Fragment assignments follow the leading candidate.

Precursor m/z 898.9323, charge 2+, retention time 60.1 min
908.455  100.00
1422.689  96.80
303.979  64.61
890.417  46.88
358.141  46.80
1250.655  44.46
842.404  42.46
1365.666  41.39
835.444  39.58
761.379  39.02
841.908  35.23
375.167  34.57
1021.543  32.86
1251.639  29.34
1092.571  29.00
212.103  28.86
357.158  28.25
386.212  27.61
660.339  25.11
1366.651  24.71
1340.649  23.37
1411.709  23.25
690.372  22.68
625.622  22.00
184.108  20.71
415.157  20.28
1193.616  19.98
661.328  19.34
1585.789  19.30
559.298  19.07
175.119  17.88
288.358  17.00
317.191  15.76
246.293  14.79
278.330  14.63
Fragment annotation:
| m/z | ion |
|---|---|
| 175.119 | y1 |
| 317.191 | y3 |
| 559.298 | y6 |
| 660.339 | y7 |
| 761.379 | y8 |
| 908.455 | y9 |
| 1021.543 | y10 |
| 1092.571 | y11 |
| 1193.616 | y12 |
| 1250.655 | y13 |
| 1365.666 | y14 |
| 1422.689 | y15 |
| 1585.789 | y16 |
| 841.908 | y17 2+ |
| 212.103 | b2 |
| 375.167 | b3 |
| 357.158 | b3-H2O |
| 358.141 | b3-NH3 |
| 415.157 | b4-NH3 |
| 184.108 | a2 |
| 890.417 | precursor-NH3 2+ |
| 842.404 | y17 2+ 13C |
Possible peptides:
1) NPYGN(deam)GTAIFTTNGAAAR [0.98]
Elemental formula: C77H117N23O27
Calculated monoisotopic mass: 1795.8489 Da
Precursor error: +0.6 ppm
Share of listed intensity explained: 70%
Cleavages seen: 14 of 17
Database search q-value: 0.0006
Species: Danio rerio
Residues the ladder does not order: N13-A15

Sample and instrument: The analysed material came from Danio rerio. Sample details: material: photoreceptor outer segments (retina); genotype: bbs1 knockout; time: adult, 5 months; extract: sucrose gradient enriched outer segments. Protein digestion was performed with trypsin. How were the spectra acquired? On Q Exactive HF, using HCD.